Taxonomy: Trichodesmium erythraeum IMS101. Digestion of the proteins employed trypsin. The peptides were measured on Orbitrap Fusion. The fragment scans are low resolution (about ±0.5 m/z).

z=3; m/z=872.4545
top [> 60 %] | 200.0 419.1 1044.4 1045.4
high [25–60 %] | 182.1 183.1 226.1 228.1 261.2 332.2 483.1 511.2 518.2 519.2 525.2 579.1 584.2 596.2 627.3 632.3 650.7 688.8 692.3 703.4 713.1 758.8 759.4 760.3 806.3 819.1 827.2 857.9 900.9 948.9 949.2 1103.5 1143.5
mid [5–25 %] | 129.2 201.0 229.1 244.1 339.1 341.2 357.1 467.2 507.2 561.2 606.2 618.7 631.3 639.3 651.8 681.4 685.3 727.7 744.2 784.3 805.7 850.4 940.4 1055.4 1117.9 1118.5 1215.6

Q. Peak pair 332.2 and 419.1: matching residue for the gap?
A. Peak-to-peak difference 86.9; matches serine (S), residue mass 87.0.

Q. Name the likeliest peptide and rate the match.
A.
#1 QVLNSVFLHESM(ox)AVGLDGAIVSANK [confident]

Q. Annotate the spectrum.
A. [(261.2, "y2 +NK"), (332.2, "y3 +A"), (419.1, "y4 +S"), (518.2, "y5 +V"), (631.3, "y6 +I"), (759.4, "y8 +GA"), (1044.4, "y11 +GLD"), (1143.5, "y12 +V"), (681.4, "y14++ +M(ox)A"), (857.9, "y17++ +HES"), (228.1, "b2 +QV"), (341.2, "b3 +L"), (584.2, "b10++"), (244.1, "y2-NH3"), (685.3, "y7-NH3"), (525.2, "b5-NH3"), (200.0, "a2"), (692.3, "y20+++ or b12-H2O++"), (1045.4, "y11 M+1")]

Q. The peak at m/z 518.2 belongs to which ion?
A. m/z 518.2 is y5: the last 5 residues (VSANK), charge 1+.

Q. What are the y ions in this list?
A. y2, y3, y4, y5, y6, y8, y11, y12, y14 and y17.

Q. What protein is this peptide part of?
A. Methionine synthase (Tery_1073, Q116Y2), residues 556 to 580.

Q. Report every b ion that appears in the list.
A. b2, b3 and b10.